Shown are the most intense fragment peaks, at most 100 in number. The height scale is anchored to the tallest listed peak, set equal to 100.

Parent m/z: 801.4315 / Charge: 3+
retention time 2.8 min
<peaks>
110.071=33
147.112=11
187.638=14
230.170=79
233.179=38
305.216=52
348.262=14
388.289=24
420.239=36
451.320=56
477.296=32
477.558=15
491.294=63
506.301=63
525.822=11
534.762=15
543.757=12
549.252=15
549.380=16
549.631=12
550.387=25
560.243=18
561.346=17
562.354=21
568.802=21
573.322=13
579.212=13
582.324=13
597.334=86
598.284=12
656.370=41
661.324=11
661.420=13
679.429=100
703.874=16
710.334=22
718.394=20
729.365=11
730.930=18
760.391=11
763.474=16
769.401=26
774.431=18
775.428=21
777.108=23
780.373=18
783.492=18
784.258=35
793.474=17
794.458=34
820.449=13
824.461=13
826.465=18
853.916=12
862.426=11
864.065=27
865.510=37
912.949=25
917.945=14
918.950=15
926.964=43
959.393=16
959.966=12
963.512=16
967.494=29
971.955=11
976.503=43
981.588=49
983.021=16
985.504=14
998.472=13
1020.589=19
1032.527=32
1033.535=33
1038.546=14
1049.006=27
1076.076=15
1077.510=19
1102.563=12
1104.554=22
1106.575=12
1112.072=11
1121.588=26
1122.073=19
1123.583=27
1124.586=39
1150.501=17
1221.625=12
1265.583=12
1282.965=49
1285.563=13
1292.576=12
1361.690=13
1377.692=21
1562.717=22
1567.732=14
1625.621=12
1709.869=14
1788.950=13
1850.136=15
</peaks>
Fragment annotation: intact tag at 305.216 | b1 at 420.239 | y1 at 451.320 | b3^2+ at 491.294 | y2 at 550.387 | b5^2+ at 597.334 | y3-H2O at 661.420 | y3 at 679.429 | b8-H2O^2+ at 760.391 | b8^2+ at 769.401 | internal K[TMTpro]EPD at 774.431 | y4 at 794.458 | b10-NH3^2+ at 853.916 | b10^2+ at 862.426 | y5 at 865.510 | b11-H2O^2+ at 917.945 | b11^2+ at 926.964 | y6-NH3 at 963.512 | b12-H2O^2+ at 967.494 | b12^2+ at 976.503 | b3 at 981.588 | y12-H2O^2+ at 983.021
Shortlist: {"[TMTpro]-DK[TMTpro]EPDTQDADEVK[TMTpro]": 0.99}
PTMs: a TMTpro tag on the N-terminus, a TMTpro tag on K2 and a TMTpro tag on K13 | Backbone bonds with an ion: 8 of 12 | From protein: Kinesin heavy chain isoform 5A (KIF5A, Q12840) | Organism: Homo sapiens | Measured neutral mass: 2401.273 Da

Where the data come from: Species of origin: Homo sapiens. Sample details: run type: fraction series; material: spinal cord tissue; extract: high-pH reversed-phase peptide fraction; fraction: 43. Digestion of the proteins employed trypsin. Run on Orbitrap Astral, fragmented with HCD.